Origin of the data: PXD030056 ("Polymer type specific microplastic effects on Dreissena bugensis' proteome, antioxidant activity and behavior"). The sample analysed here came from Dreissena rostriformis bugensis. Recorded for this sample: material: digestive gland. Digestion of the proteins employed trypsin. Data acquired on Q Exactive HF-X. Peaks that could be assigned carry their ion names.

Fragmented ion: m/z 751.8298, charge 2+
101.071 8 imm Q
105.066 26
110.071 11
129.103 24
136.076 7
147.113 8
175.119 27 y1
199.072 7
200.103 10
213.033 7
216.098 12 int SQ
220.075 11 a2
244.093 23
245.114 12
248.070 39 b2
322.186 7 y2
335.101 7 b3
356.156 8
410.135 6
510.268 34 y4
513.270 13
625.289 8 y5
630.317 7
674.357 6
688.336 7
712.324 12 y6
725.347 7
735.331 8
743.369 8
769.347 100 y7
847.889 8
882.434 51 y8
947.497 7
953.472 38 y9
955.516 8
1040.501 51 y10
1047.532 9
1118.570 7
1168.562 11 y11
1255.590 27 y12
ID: SC(+57.02)SQSAIGSDSTFR - 0.99
PTMs: carbamidomethylation on C2
Elemental formula: C59H95N19O25S
Monoisotopic mass: 1501.6467 Da
Matched intensity: 65%
Cleavages seen: 11 of 13
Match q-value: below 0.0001
Measured neutral mass: 1501.645 Da
Order not fixed by the main ion series: S1-C2, S11-T12